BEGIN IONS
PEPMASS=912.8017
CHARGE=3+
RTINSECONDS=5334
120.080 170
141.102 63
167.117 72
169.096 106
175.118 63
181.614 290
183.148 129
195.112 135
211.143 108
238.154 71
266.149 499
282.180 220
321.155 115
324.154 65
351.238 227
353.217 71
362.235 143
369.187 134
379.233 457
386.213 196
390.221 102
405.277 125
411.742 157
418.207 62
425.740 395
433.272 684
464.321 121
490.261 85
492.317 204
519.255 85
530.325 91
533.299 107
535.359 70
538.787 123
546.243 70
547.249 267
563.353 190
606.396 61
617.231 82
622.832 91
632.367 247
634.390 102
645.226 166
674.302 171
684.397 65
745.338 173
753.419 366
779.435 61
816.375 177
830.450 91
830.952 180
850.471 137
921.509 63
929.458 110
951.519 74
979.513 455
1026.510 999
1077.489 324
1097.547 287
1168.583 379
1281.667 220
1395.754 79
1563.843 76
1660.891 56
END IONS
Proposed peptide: (tmtpro)-GAPPGS(ph)PEPPALLAAPLAAGAC(cam)PGGR
Certainty: 0.99
Modified residues: a TMTpro tag on the N-terminus, phosphorylation on S6 and carbamidomethylation on C22
Chemical formula: C111[13C]7H192N31[15N]2O37PS
Calculated monoisotopic mass: 2735.3791 Da
Mass error: +1.5 ppm
Cleavages seen: 16 of 25
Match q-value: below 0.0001
Species: Homo sapiens
Order taken from the database: P4-G5, S6-E8, P9-L12, G20-A21, P23-G25
Assignments: 141.102 is internal AP-CO, 167.117 is internal PP-CO, 169.096 is internal AP, 175.118 is y1, 183.148 is internal PL-CO, 195.112 is internal PP, 211.143 is internal PL, 266.149 is internal APP, 282.180 is internal PAL, 324.154 is internal PEP, 353.217 is internal LAAP, 362.235 is b1, 369.187 is y4-NH3, 379.233 is internal PPAL, 386.213 is y4, 405.277 is a2, 433.272 is b2, 492.317 is internal PPALL, 530.325 is b3, 546.243 is y5, 563.353 is internal PPALLA, 645.226 is internal PPGS(ph)PE, 674.302 is y7, 684.397 is b5, 745.338 is y8, 753.419 is b6-H3PO4, 816.375 is y9, 830.450 is y18^2, 830.952 is y18^2 13C, 850.471 is b7-H3PO4, 929.458 is y10, 979.513 is b8-H3PO4, 1026.510 is y11, 1077.489 is b8, 1097.547 is y12, 1168.583 is y13, 1281.667 is y14

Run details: The sample was prepared from Homo sapiens. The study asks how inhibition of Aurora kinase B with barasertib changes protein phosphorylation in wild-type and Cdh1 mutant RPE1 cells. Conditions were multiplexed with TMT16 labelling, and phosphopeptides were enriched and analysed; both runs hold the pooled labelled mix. Experimental condition: strain: RPE1; material: cells; tmt mix: wild type and Cdh1 mutant, barasertib and untreated. The digesting enzyme was trypsin. Measured on Orbitrap Eclipse (HCD).